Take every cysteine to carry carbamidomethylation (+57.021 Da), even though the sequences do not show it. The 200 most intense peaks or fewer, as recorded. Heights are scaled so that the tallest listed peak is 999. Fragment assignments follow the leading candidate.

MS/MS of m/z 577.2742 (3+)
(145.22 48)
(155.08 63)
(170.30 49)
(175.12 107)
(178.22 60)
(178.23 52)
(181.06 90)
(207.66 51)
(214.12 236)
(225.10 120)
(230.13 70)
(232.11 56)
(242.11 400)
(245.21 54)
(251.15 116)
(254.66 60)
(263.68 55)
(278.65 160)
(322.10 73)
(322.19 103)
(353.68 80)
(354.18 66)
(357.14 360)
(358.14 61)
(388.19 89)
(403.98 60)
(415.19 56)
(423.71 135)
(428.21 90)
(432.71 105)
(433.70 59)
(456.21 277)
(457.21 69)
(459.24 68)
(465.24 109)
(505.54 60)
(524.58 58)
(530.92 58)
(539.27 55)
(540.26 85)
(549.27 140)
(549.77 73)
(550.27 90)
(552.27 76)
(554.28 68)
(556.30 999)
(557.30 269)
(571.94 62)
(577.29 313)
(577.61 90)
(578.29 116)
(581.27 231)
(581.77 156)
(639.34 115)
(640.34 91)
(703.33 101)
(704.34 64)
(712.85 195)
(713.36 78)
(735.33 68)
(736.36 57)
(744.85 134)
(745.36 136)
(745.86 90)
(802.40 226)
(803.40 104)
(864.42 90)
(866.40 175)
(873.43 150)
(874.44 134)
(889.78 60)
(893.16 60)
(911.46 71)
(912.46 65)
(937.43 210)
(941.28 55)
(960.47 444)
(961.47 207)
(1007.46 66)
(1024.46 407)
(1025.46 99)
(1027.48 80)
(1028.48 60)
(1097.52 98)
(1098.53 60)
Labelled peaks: 175.12 is y1 +R, 322.19 is y2 +F, 459.24 is y3 +H, 230.13 is y3++, 556.30 is y4 +P, 278.65 is y4++, 703.33 is y5 +M(ox), 866.40 is y6 +Y, 433.70 is y6++, 937.43 is y7 +A, 1024.46 is y8 +S, 581.27 is y9++ +H, 744.85 is y12++ +DVL, 242.11 is b2 +(+26)-SQ, 357.14 is b3 +D, 456.21 is b4 +V, 353.68 is b6++ +LH, 864.42 is b8 +SA, 432.71 is b8++, 1027.48 is b9 +Y, 539.27 is y4-NH3, 639.34 is y5-CH4SO, 802.40 is y6-CH4SO, 873.43 is y7-CH4SO, 960.47 is y8-CH4SO, 1097.52 is y9-CH4SO, 549.27 is y9-CH4SO++, 712.85 is y12-CH4SO++, 552.27 is b5-NH3, 388.19 is b7-H2O++, 423.71 is b8-H2O++, 214.12 is a2, 428.21 is a4, 225.10 is HS internal, 251.15 is LH internal, 465.24 is DVLH internal, 354.18 is b6++ M+1, 358.14 is b3 M+1, 457.21 is b4 M+1, 549.77 is y9-CH4SO++ M+1, 550.27 is y9-CH4SO++ M+2, 557.30 is y4 M+1, 581.77 is y9++ M+1, 640.34 is y5-CH4SO M+1, 704.34 is y5 M+1, 713.36 is y12-CH4SO++ M+1, 745.36 is y12++ M+1, 745.86 is y12++ M+2, 803.40 is y6-CH4SO M+1, 874.44 is y7-CH4SO M+1, 961.47 is y8-CH4SO M+1, 1025.46 is y8 M+1, 1028.48 is b9 M+1, 1098.53 is y9-CH4SO M+1
Peptide call: (+26)-SQDVLHSAYM(ox)PHFR [0.85] or anything else [0.15]
Mods: an acetaldehyde adduct on the N-terminus and oxidation on M10
Calculated mass: 1728.8042 Da
Precursor error: -2.0 ppm
Explained intensity: 79%
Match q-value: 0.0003
Species: Flavobacterium johnsoniae

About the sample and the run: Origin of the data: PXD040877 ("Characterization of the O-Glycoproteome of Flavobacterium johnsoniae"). Organism(s): Flavobacterium johnsoniae UW101. Recorded for this sample: strain: UW101; extract: SDS-PAGE gel bands, trypsin digest. The protease here was trypsin. Which instrument? Orbitrap Fusion Lumos.